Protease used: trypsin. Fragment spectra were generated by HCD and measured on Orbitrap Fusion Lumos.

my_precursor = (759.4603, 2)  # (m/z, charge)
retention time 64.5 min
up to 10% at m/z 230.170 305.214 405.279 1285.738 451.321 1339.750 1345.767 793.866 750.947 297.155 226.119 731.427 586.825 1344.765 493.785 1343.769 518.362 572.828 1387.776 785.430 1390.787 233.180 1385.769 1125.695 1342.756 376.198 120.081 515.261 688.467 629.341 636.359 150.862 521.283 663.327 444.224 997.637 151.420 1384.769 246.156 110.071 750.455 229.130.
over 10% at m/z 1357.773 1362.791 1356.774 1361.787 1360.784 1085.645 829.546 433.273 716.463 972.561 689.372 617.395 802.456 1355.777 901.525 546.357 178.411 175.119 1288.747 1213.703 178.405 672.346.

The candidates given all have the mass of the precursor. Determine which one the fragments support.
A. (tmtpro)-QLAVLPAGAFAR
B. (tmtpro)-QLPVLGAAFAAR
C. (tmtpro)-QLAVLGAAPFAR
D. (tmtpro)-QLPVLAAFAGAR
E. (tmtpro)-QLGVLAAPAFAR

A fits best.

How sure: 99%
Assignments: 120.081 immonium F; 175.119 y1; 226.119 internal PAG; 229.130 y2-NH3; 246.156 y2; 297.155 internal PAGA; 305.214 tag ion; 376.198 y3-NH3; 405.279 a1; 433.273 b1; 444.224 internal PAGAF; 515.261 internal PAGAFA; 518.362 a2; 521.283 y5; 546.357 b2; 617.395 b3; 672.346 y7-NH3; 688.467 a4; 689.372 y7; 716.463 b4; 750.455 p-H2O^2+; 750.947 p-NH3^2+; 785.430 y8-NH3; 802.456 y8; 829.546 b5; 901.525 y9; 972.561 y10; 997.637 b7; 1085.645 y11; 1125.695 b9